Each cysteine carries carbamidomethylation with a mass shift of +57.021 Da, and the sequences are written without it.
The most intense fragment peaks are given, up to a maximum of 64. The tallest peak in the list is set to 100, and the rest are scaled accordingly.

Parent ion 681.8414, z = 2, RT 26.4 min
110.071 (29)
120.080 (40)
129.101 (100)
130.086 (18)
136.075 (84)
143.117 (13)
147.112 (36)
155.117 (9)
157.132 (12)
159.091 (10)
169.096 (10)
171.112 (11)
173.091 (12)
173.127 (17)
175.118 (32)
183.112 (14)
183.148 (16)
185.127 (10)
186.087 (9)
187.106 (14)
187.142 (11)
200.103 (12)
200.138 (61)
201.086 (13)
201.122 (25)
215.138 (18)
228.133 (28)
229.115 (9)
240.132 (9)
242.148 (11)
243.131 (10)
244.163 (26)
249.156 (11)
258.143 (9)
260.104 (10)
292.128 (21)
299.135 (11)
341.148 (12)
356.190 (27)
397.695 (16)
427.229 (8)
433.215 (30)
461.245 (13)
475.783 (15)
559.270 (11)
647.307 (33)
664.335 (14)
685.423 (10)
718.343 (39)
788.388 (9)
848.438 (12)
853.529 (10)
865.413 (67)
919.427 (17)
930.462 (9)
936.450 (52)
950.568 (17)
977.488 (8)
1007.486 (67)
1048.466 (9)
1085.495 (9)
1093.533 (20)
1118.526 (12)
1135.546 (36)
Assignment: NLQAAFAGESQAR (firm)
Molecular formula: C57H91N19O20 | Calculated mass: 1361.6688 Da | Share of listed intensity explained: 41% | Backbone bonds with an ion: 8 of 12 | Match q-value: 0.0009
Labelled peaks:
mz,ion
120.080,imm. F
175.118,y1
200.103,int. QA
200.138,a2
228.133,b2
242.148,int. LQ
356.190,b3
427.229,b4
461.245,y4
559.270,y11-18(2+)
647.307,y6
718.343,y7
865.413,y8
919.427,y9-17
936.450,y9
1007.486,y10
1118.526,y11-17
1135.546,y11

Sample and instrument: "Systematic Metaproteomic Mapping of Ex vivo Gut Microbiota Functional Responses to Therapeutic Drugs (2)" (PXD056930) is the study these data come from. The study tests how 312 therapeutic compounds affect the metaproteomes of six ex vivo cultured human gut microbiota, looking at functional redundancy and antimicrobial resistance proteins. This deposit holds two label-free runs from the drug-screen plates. Peptides were produced with trypsin as the protease. MS2 spectra: HCD, acquired on Orbitrap Exploris 480.